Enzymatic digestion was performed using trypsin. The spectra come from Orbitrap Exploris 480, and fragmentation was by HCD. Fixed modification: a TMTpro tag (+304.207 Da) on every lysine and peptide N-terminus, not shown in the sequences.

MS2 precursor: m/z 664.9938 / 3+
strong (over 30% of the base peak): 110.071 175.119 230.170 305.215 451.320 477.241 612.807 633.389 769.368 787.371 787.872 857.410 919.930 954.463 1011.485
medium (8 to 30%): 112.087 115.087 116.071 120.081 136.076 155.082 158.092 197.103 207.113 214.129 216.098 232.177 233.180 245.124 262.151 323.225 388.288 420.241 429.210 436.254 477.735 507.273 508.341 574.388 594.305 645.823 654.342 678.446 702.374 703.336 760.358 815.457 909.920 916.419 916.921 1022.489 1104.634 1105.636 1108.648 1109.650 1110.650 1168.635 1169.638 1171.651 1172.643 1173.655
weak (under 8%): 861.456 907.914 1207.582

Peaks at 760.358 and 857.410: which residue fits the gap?
Gap: 97.052 | Match: proline (P) | Residue mass: 97.053

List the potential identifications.
DSFDGRGPPGPESQSR
Confidence in the match: 99%

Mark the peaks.
175.119 y1 +R, 262.151 y2 +S, 477.241 y4 +SQ, 703.336 y6 +PE, 760.358 y7 +G, 857.410 y8 +P, 429.210 y8++, 954.463 y9 +P, 477.735 y9++, 1011.485 y10 +G, 612.807 y12++ +GR, 787.371 y15++ +SFD, 420.241 b1 +D, 507.273 b2 +S, 654.342 b3 +F, 769.368 b4 +D, 645.823 b10++, 158.092 y1-NH3, 245.124 y2-NH3, 1207.582 y12-NH3, 1022.489 b7-NH3, 155.082 internal GP, 214.129 internal GR, 216.098 internal SQ, 112.087 Imm-R-NH3, 120.081 Imm-F, 305.215 whole tag, 787.872 y15++ iso1

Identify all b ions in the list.
b1, b2, b3, b4 and b10.

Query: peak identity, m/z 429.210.
Assignment for m/z 429.210: y8++, i.e. the last 8 residues (PGPESQSR), charge 2+.